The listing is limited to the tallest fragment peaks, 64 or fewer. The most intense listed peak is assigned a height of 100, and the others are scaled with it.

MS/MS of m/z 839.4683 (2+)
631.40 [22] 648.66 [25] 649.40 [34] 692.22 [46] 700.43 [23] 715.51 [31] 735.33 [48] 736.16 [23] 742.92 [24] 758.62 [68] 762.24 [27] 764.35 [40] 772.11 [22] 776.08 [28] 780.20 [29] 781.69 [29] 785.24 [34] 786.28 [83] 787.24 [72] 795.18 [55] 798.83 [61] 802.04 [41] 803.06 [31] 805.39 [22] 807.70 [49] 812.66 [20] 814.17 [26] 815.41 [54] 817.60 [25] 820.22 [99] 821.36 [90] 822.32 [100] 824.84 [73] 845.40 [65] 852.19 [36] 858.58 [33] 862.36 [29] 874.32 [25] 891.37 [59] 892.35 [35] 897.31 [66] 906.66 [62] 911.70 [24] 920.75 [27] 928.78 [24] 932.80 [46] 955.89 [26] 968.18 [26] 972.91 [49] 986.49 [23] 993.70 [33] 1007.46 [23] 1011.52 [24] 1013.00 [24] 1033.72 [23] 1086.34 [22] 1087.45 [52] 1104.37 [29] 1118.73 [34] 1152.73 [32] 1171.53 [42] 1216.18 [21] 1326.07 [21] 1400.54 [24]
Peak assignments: none
Possible identities: unidentified
Measured neutral mass: 1676.922 Da

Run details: Digestion enzyme: trypsin. Dissociation method: CID. Fragments were measured at unit resolution, so match them within 0.5 m/z.